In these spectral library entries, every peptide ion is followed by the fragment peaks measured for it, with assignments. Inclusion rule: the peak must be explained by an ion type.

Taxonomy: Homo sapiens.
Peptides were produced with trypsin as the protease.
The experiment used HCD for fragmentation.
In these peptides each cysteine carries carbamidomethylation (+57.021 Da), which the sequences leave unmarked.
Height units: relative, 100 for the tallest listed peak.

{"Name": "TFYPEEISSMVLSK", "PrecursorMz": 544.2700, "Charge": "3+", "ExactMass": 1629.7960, "peaks": [[120.081,37.7,"immonium F"],[129.103,34.5,"y1-18"],[130.087,15.1,"y1-17"],[136.076,44.4,"immonium Y"],[147.113,18.9,"y1"],[173.129,5.0,"int. IS-28"],[175.072,4.3,"int. SS"],[191.085,4.0,"int. SM-28"],[199.108,31.9,"int. PE-28"],[201.124,9.2,"int. IS"],[215.140,8.7,"y4-17^2"],[216.135,11.8,"y2-18"],[219.080,14.5,"int. SM"],[221.129,100.0,"a2"],[227.103,68.7,"int. PE"],[231.116,8.8,"b2-18"],[233.129,5.0,"int. YP-28"],[234.145,50.0,"y2"],[241.082,11.3,"int. EE-18"],[249.124,50.2,"b2"],[259.092,9.2,"int. EE"],[261.123,12.2,"int. YP"],[288.102,19.9,"int. SSM-18"],[306.111,13.2,"int. SSM"],[318.148,16.9,"int. SMV"],[338.135,4.7,"int. PEE-18"],[347.229,49.8,"y3"],[356.146,98.6,"int. PEE"],[390.167,11.5,"int. YPE"],[394.175,8.3,"b3-18"],[405.178,21.6,"int. SSMV"],[412.188,15.8,"b3"],[446.298,30.4,"y4"],[469.232,8.9,"int. PEEI"],[509.239,4.4,"b4"],[519.208,14.1,"int. YPEE"],[577.340,37.5,"y5"],[620.273,4.1,"b5-18"],[664.374,39.5,"y6"],[733.394,4.6,"y7-18"],[749.319,11.6,"b6-18"],[751.403,92.2,"y7"],[767.326,20.9,"b6"],[864.492,10.9,"y8"]]}
Posterior probability: 99%

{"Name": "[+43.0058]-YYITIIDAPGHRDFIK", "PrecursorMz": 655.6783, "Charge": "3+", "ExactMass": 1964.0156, "peaks": [[120.081,5.2,"immonium F"],[129.102,6.3,"y1-18"],[130.086,4.4,"y1-17"],[136.076,19.4,"immonium Y"],[147.113,10.8,"y1"],[260.197,3.7,"y2"],[342.202,3.2,"int. IID"],[407.266,5.1,"y3"],[443.248,3.3,"int. TIID"],[483.224,12.7,"b3"],[485.266,11.4,"y8^2"],[520.785,32.5,"y9^2"],[566.262,8.4,"b4-18"],[578.300,10.1,"y10^2"],[584.272,3.4,"b4"],[634.841,32.4,"y11^2"],[678.399,3.3,"y5"],[679.345,4.3,"b5-18"],[691.383,27.5,"y12^2"],[732.902,3.7,"y13-18^2"],[741.906,100.0,"y13^2"],[853.417,3.0,"b14^2"],[872.479,3.5,"y7"],[969.526,35.0,"y8"],[1040.563,18.3,"y9"],[1155.591,17.3,"y10"],[1268.677,7.8,"y11"]]}
Posterior probability: 99%

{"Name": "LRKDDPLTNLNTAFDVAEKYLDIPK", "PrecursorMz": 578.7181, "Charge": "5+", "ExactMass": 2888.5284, "peaks": [[120.081,54.6,"immonium F"],[129.103,39.3,"y1-18"],[136.076,13.5,"immonium Y"],[145.098,5.7,"int. TA-28"],[147.113,13.4,"y1"],[173.093,17.5,"int. TA"],[201.088,20.8,"int. AE"],[216.099,20.9,"int. TN"],[226.155,15.7,"y2-18"],[244.166,100.0,"y2"],[263.103,5.5,"int. FD"],[270.193,5.5,"b2"],[314.675,64.7,"b5^2"],[357.251,25.4,"y3"],[419.744,14.1,"b7^2"],[461.258,14.7,"b12^3"],[518.284,10.1,"b9-18^2"],[518.777,18.7,"b9-17^2"],[527.292,43.4,"b9^2"],[538.805,20.2,"y9^2"],[575.319,13.1,"b10-17^2"],[583.834,30.5,"b10^2"],[588.342,18.1,"y10^2"],[588.844,18.4,"y10^2 iso1"],[628.342,40.9,"b5"],[640.852,21.4,"b11^2"],[645.850,24.3,"y11^2"],[682.372,11.6,"b12-18^2"],[718.386,8.9,"b13-17^2"],[719.387,56.2,"y12^2"],[748.424,14.9,"y6"],[754.904,12.8,"y13^2"],[755.406,14.9,"y13^2 iso1"],[805.428,14.5,"y14^2"],[853.936,9.7,"y15-17^2"],[876.511,11.4,"y7"],[1005.566,10.6,"y8"],[1076.591,13.7,"y9"]]}
Posterior probability: 99%